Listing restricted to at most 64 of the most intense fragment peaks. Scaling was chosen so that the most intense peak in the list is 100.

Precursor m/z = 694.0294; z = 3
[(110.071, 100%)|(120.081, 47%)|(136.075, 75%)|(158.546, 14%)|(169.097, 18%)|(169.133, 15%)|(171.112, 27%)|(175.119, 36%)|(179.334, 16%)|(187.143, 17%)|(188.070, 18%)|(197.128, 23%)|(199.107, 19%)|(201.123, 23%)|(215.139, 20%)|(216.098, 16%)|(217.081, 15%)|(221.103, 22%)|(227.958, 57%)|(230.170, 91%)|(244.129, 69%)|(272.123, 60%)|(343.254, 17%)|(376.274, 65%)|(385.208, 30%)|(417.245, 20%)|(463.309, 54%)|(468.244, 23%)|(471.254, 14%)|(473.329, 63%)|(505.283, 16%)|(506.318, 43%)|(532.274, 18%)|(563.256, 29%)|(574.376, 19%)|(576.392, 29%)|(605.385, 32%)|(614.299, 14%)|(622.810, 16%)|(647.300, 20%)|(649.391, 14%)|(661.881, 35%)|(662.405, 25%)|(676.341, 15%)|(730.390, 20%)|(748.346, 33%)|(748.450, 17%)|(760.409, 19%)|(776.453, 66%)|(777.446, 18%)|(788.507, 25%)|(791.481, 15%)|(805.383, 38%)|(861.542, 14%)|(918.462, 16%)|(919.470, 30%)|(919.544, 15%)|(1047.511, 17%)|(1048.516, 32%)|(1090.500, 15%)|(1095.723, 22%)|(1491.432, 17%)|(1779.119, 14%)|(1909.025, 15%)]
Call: [+229.1629]-LYVGNLTNDITDDELR (99%)
Chemical formula: C87[13C]4H147N22[15N]O32
Precursor error: -1.1 ppm
Bond coverage: 11 of 15
Order not shown by the fragments: L6-T7, N8-I10, E14-L15
Explained peaks:
- cleaved tag, 230.170
- immonium Y, 136.075
- b(5), 776.453
- b(2), 506.318
- y(1), 175.119
- y(6), 748.346
- b(3), 605.385
- b(4), 662.405
- y(5), 647.300
- y(3), 417.245
- y(4), 532.274
- b(1), 343.254
- a(5), 748.450
- y(9), 1090.500

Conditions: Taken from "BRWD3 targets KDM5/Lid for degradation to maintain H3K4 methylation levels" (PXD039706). The sample was taken from Drosophila melanogaster. The sample: material: embryos; time: 18-24 h after egg laying; extract: anti-HA immunoprecipitation; mixed conditions: BRWD3-HA IP and Oregon-R control IP, 3 replicates each. The peptides come from proteins digested with trypsin. Instrument and fragmentation method: Orbitrap Fusion, HCD.